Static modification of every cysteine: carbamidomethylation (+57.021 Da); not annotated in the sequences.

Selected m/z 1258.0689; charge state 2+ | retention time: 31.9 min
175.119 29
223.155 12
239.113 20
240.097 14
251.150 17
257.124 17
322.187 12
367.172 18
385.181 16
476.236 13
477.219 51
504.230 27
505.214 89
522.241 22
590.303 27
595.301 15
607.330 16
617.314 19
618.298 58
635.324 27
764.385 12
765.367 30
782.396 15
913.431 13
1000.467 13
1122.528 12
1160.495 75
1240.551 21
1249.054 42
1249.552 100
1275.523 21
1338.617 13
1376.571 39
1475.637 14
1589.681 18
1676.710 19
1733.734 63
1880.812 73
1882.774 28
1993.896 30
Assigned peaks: 175.119 y1 | 322.187 y2 | 595.301 y4 | 913.431 y7 | 1000.467 y8 | 1160.495 y9 | 1275.523 y10 | 1376.571 y11 | 1475.637 y12 | 1589.681 y13 | 1676.710 y14 | 1733.734 y15 | 1880.812 y16 | 1993.896 y17 | 257.124 b2 | 385.181 b3 | 522.241 b4 | 635.324 b5 | 782.396 b6 | 239.113 b2-18 | 240.097 b2-17 | 367.172 b3-18 | 504.230 b4-18 | 505.214 b4-17 | 617.314 b5-18 | 618.298 b5-17 | 764.385 b6-18 | 765.367 b6-17 | 1122.528 b10-17 | 1338.617 b12-17 | 607.330 a5 | 1249.054 p-18^2+ | 1249.552 p-17^2+ | 223.155 int HL-28 | 251.150 int HL
Best hit: QQQHLFGSNVTDCSGNFCLFR (0.99)
Modified residues: only the fixed ones | Formula: C107H159N33O34S2 | Error: +2.5 ppm | Share of listed intensity explained: 88% | Cleavages seen: 16 of 20 | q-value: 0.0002 | Species: Homo sapiens | Neutral mass: 2514.123 Da | Residues whose order the peaks leave open: G15-F17, C18-L19

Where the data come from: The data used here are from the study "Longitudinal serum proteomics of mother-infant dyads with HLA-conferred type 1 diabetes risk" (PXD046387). Sample species: Homo sapiens. Peptides were generated by digestion with trypsin. How were the spectra acquired? On Q Exactive HF, using HCD.